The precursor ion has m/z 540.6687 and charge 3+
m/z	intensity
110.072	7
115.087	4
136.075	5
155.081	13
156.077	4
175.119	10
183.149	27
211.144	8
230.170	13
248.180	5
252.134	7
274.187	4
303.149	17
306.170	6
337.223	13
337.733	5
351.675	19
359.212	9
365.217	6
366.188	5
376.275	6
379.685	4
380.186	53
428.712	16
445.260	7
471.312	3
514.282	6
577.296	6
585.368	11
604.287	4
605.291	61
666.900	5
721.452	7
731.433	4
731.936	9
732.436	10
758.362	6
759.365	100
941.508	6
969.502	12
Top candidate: [TMT6plex]-SK[TMT6plex]PGLVEYLR
P(correct): 65%
Alternatives: none close
Neutral mass: 1618.984 Da
Identified fragments: 136.075 [Y immonium], 175.119 [y1], 230.170 [whole tag], 337.733 [b2(2+)], 471.312 [b5(2+)], 585.368 [b7(2+)], 666.900 [b8(2+)]

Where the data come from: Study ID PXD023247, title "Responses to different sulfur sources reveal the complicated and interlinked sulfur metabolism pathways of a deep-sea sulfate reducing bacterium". Sample source (organism): Oceanidesulfovibrio marinus. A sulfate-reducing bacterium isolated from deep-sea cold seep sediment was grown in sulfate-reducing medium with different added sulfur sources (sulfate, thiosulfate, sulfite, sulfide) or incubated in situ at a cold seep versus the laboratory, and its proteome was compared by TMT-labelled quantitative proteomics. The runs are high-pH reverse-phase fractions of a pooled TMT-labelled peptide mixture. Sample conditions: run type: fraction series; strain: CS1; material: cells. Digestion enzyme: trypsin. MS/MS on Q Exactive Plus, fragmentation by HCD.